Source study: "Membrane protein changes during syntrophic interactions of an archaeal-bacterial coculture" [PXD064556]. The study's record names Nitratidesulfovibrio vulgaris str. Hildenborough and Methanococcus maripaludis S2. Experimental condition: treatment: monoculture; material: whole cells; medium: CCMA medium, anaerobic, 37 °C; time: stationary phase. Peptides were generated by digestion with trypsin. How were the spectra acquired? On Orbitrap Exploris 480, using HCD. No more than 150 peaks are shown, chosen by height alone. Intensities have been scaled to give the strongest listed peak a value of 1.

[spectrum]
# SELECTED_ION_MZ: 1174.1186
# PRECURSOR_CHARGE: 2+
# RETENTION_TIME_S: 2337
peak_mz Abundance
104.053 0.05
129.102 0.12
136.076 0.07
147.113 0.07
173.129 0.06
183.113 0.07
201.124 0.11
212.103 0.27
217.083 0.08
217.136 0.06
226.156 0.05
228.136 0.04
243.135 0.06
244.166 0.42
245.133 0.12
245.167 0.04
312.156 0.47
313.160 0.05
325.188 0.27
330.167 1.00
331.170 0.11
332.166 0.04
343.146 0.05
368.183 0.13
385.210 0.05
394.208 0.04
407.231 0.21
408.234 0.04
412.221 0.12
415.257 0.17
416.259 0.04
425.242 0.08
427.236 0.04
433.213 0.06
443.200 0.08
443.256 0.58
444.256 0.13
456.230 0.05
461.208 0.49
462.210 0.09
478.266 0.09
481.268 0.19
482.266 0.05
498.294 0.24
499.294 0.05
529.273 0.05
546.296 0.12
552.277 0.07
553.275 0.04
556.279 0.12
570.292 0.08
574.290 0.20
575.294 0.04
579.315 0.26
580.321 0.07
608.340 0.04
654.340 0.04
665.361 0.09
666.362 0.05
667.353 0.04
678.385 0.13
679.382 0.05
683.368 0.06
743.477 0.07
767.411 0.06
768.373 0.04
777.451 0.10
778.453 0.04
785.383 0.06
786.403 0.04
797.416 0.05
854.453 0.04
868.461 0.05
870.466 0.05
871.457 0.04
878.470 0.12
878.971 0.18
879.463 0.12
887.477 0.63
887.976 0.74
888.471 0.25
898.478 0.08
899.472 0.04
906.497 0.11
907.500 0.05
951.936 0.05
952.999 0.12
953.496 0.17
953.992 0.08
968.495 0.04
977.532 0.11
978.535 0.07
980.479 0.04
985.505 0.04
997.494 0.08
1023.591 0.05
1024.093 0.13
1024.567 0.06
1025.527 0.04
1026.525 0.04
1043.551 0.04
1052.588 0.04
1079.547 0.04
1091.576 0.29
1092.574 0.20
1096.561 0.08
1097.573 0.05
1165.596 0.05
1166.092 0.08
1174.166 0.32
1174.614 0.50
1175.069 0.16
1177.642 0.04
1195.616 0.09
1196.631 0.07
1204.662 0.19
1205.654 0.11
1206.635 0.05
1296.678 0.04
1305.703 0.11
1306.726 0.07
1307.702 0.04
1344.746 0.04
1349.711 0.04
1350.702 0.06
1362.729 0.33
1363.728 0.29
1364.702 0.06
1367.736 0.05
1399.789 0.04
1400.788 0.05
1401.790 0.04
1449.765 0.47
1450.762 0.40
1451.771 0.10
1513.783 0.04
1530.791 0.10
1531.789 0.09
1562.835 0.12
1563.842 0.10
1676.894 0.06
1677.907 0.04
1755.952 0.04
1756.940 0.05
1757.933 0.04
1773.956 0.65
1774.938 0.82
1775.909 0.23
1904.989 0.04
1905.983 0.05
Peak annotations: y_1 (147.113) | y_2 (244.166) | y_3 (407.231) | y_4 (478.266) | y_5 (579.315) | y_6 (678.385) | y_7 (777.451) | y_8 (906.497) | y_9 (977.532) | y_10 (1091.576) | y_11 (1204.662) | y_12 (1305.703) | y_13 (1362.729) | y_14 (1449.765) | y_15 (1562.835) | y_16 (1676.894) | y_17 (1773.956) | y_17^2 (887.477) | y_18 (1904.989) | y_18^2 (952.999) | b_2 (201.124) | b_3 (330.167) | b_4 (443.256) | b_5 (574.290) | b_7 (785.383) | b_8 (898.478) | b_9 (985.505) | y_1-18 (129.102) | y_2-18 (226.156) | y_17-18 (1755.952) | y_17-18^2 (878.470) | y_17-17^2 (878.971) | b_2-18 (183.113) | b_3-18 (312.156) | b_4-18 (425.242) | b_5-18 (556.279) | a_2 (173.129) | a_4 (415.257) | a_5 (546.296) | parent-17^2 (1165.596) | int. PN (212.103) | int. SE (217.083) | int. LM-28 (217.136) | int. NL (228.136) | int. EL (243.135) | int. LM (245.133) | int. PNL (325.188) | int. MPN (343.146) | int. PNLS (412.221) | int. LMPN (456.230) | int. SELM (461.208) | int. PNLSGT (570.292) | immonium M (104.053) | immonium Y (136.076) | y_2 M+1 (245.167) | b_3-18 M+1 (313.160) | b_3 M+1 (331.170) | y_3 M+1 (408.234) | a_4 M+1 (416.259) | b_4 M+1 (444.256) | int. SELM M+1 (462.210) | b_5 M+1 (575.294) | y_5 M+1 (580.321) | y_6 M+1 (679.382) | y_7 M+1 (778.453) | y_17^2 M+1 (887.976) | y_17^2 M+2 (888.471) | y_8 M+1 (907.500) | y_18^2 M+1 (953.496) | y_18^2 M+2 (953.992) | y_9 M+1 (978.535) | y_10 M+1 (1092.574) | parent-17^2 M+1 (1166.092) | y_13 M+1 (1363.728) | y_14 M+1 (1450.762) | y_14 M+2 (1451.771) | y_15 M+1 (1563.842) | y_16 M+1 (1677.907) | y_18 M+1 (1905.983)
Rank 1: ISELMPNLSGTINAEVVTAYPK, probability 99%
Molecular formula: C104H171N25O34S
Calculated monoisotopic mass: 2346.2141 Da
Precursor error: +3.6 ppm
Explained intensity: 69%
Cleavages seen: 20 of 21
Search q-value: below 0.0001
Taxon: Methanococcus maripaludis
Measured neutral mass: 2346.223 Da
Stretches of unproven order: I1-S2